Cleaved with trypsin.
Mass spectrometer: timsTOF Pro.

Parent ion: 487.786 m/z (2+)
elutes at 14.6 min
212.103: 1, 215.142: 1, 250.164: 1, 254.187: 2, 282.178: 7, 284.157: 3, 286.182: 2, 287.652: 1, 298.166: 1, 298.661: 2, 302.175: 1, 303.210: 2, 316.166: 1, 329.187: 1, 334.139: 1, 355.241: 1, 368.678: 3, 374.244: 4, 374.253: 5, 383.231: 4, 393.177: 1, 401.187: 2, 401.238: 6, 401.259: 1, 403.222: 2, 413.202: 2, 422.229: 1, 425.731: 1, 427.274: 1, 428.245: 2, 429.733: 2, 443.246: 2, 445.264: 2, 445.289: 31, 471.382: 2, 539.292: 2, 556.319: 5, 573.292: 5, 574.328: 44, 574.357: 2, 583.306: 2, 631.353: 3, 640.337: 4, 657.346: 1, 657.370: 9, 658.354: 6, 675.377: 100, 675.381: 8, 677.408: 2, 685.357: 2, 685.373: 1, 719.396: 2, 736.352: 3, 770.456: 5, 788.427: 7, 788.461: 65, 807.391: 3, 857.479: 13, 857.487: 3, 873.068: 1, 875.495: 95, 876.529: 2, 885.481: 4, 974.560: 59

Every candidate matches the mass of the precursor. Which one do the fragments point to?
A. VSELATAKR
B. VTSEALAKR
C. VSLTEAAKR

(C)
Matched b and y fragment ions: 4 for A, 3 for B and 8 for C.

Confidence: 99%
Explained peaks: 282.178 = b3-H2O, 286.182 = y2-NH3, 303.210 = y2, 329.187 = y6-H2O++, 374.253 = y3, 383.231 = b4-H2O, 401.238 = b4, 427.274 = y4-H2O, 429.733 = y8-NH3++, 445.289 = y4, 556.319 = y5-H2O, 574.328 = y5, 583.306 = b6-H2O, 657.370 = y6-H2O, 658.354 = y6-NH3, 675.377 = y6, 770.456 = y7-H2O, 788.461 = y7, 857.487 = y8-H2O, 875.495 = y8, 974.560 = p